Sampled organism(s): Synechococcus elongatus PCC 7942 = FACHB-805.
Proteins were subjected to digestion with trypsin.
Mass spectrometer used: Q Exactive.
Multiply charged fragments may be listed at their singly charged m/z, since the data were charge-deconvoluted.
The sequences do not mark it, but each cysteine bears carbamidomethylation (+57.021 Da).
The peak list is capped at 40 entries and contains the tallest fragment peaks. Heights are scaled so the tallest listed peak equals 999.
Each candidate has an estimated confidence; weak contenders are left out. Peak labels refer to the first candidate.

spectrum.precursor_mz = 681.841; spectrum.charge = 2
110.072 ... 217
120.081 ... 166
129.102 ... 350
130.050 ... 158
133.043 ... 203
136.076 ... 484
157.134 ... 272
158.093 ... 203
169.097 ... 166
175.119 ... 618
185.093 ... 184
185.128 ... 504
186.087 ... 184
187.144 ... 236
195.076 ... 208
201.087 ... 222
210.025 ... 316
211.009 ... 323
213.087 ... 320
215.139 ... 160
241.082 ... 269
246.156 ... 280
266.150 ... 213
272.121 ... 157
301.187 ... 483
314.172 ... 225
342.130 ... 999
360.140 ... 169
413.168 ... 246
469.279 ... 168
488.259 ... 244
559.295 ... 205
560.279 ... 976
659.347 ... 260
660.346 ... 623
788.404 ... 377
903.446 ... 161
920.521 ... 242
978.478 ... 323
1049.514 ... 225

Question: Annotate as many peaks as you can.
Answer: [(157.134, "a2"), (158.093, "y1-NH3"), (175.119, "y1"), (185.128, "b2"), (246.156, "y2"), (314.172, "b3"), (488.259, "y5"), (559.295, "y6"), (660.346, "y7"), (788.404, "y8"), (978.478, "y9"), (1049.514, "y10")]

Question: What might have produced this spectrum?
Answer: LAEAW[Trp->Kynurenin]QTAGANAR
Confidence: good, 90%